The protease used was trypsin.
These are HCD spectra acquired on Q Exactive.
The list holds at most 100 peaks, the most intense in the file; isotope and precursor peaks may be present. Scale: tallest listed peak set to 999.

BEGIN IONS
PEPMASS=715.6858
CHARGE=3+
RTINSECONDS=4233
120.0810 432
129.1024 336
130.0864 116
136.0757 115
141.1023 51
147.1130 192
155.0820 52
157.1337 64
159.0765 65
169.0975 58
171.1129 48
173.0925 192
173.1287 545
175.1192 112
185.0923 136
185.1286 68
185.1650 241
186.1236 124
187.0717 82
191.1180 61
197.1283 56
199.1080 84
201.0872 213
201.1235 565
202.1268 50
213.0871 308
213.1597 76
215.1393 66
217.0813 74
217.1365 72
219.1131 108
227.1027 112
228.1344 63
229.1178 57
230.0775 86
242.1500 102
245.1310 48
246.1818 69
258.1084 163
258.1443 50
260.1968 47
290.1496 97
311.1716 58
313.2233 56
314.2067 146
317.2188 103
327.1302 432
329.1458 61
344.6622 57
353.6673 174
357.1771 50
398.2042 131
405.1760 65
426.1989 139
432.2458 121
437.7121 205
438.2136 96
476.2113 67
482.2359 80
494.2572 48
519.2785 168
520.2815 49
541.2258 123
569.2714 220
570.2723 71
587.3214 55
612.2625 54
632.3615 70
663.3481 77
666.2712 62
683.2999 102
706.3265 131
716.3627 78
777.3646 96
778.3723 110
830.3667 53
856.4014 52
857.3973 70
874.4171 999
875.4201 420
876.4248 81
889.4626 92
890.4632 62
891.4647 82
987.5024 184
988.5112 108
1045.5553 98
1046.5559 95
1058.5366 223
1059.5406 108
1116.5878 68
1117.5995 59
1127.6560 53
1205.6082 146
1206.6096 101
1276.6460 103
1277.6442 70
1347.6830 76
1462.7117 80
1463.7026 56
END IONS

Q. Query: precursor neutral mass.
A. 2144.036 Da, calculated as (m/z − 1.00728) × 3.

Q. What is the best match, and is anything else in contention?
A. SGIPDNVDAAFALPAHSYSGR [99%]

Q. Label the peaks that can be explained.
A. 120.0810 F immonium | 136.0757 Y immonium | 175.1192 y1 | 258.1084 int DAA | 258.1443 b3 | 290.1496 int AAF | 327.1302 int PDN | 329.1458 int DNV | 344.6622 y6-H2O++ | 353.6673 y6++ | 357.1771 int VDAA | 405.1760 int DAAF | 426.1989 int PDNV | 437.7121 y8++ | 438.2136 y8++ isotope | 482.2359 y4 | 494.2572 y9++ | 541.2258 int PDNVD | 569.2714 y5 | 570.2723 y5 isotope | 612.2625 int PDNVDA | 706.3265 y6 | 777.3646 y7 | 856.4014 y8-H2O | 857.3973 y8-NH3 | 874.4171 y8 | 875.4201 y8 isotope | 876.4248 y8 2nd isotope | 987.5024 y9 | 988.5112 y9 isotope | 1058.5366 y10 | 1059.5406 y10 isotope | 1205.6082 y11 | 1206.6096 y11 isotope | 1276.6460 y12 | 1277.6442 y12 isotope | 1347.6830 y13 | 1462.7117 y14 | 1463.7026 y14 isotope